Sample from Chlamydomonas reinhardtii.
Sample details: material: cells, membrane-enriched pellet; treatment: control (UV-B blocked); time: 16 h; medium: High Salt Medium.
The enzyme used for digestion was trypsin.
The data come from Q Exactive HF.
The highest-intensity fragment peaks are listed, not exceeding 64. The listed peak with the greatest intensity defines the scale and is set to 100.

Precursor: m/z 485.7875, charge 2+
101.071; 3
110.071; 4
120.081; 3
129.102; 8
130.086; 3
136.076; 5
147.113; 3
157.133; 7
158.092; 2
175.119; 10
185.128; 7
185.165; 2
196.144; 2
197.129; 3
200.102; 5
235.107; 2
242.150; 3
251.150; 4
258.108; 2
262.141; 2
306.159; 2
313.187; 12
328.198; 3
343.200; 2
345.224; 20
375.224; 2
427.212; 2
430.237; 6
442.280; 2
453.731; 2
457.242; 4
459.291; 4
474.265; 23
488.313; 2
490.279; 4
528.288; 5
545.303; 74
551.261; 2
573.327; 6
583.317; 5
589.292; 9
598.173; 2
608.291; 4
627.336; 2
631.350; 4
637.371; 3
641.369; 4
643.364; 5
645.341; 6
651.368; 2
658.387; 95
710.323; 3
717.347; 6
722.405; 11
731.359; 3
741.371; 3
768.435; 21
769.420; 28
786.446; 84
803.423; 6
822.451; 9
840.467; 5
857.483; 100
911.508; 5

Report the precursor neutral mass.
969.560 Da = 2 × (m/z − 1.00728).

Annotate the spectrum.
ion	m/z
y1	175.119
y3	345.224
y4	474.265
y5	545.303
y6	658.387
y7	786.446
y8	857.483
b2	185.128
b3	313.187
y1-NH3	158.092
y3-NH3	328.198
y4-NH3	457.242
y7-H2O	768.435
y7-NH3	769.420
a2	157.133
internal-AQ	200.102
internal-QL	242.150
internal-AEG	258.108
immonium Q	101.071

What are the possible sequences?
IAQLAEGIR, 99%

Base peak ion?
m/z 857.483 is identified as y8, representing the last 8 residues (AQLAEGIR), charge 1+.

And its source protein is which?
glutamate-5-semialdehyde dehydrogenase (CHLRE_03g146527v5, A0A2K3DVH9), residues 283 to 291.